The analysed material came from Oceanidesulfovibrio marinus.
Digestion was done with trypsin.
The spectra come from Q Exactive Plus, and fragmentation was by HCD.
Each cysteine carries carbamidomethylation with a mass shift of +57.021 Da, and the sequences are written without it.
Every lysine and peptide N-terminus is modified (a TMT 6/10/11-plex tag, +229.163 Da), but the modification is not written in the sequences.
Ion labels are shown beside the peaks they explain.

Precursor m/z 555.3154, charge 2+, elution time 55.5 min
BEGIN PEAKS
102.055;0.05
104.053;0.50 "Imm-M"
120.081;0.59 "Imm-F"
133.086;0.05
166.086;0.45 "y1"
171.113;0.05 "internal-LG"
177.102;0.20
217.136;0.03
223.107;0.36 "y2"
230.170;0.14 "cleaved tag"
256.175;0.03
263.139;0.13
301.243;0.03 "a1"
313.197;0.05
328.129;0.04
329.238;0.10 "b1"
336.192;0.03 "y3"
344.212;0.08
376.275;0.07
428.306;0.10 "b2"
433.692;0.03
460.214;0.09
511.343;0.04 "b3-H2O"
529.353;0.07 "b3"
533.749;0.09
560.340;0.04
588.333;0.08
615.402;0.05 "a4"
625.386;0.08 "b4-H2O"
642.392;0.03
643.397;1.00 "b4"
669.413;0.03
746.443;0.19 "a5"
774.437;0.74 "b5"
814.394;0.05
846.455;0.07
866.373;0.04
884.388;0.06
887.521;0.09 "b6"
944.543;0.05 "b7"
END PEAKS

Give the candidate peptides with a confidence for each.
VVTNMLGF - firm

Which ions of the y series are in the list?
y1, y2 and y3.